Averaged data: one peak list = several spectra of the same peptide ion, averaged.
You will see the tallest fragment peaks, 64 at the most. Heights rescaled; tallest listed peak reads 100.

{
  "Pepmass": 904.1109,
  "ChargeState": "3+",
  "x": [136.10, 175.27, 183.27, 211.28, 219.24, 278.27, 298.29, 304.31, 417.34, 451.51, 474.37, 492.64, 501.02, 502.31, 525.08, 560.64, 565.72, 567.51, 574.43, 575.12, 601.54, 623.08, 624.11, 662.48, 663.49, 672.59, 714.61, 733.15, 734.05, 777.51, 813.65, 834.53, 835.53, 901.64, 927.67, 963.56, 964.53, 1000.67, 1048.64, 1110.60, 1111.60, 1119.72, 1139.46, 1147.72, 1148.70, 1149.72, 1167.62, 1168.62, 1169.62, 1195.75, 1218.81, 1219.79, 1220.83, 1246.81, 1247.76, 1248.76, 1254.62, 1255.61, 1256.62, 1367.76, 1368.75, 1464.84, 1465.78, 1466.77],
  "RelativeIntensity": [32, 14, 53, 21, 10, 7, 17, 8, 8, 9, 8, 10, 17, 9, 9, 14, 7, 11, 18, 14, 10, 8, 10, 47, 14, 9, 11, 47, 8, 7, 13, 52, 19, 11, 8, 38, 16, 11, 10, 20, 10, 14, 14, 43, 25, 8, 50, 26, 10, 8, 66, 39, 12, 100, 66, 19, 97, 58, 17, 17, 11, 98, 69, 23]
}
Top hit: (+42.01)-VGYNPDKIAFVPISGFEGDNMIER
Match probability: 0.70
Not ruled out: VGYNPDK(+42.01)IAFVPISGFEGDNMIER [0.25]
Localization is not certain.
Peaks accounted for under the best match: y1 (175.27), y2 (304.31), y3 (417.34), y5 (662.48), y6 (777.51), y7 (834.53), y8 (963.56), y9 (1110.60), y10 (1167.62), y11 (1254.62), y12 (1367.76), y13 (1464.84), y13++ (733.15), b9 (1000.67), b9++ (501.02), b10++ (574.43), b11 (1246.81), b11++ (624.11), b12++ (672.59), a8 (901.64), a10 (1119.72), a11 (1218.81), b10 or b21++ (1147.72), imm(Y) (136.10), y5 iso1 (663.49), y7 iso1 (835.53), y8 iso1 (964.53), y9 iso1 (1111.60), y10 iso1 (1168.62), b11 iso1 (1247.76), y11 iso1 (1255.61), y12 iso1 (1368.75), y13 iso1 (1465.78)

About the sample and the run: Origin (species): Zea mays. Peptides were fragmented with HCD. Expect fragment mass errors of up to 0.5 m/z.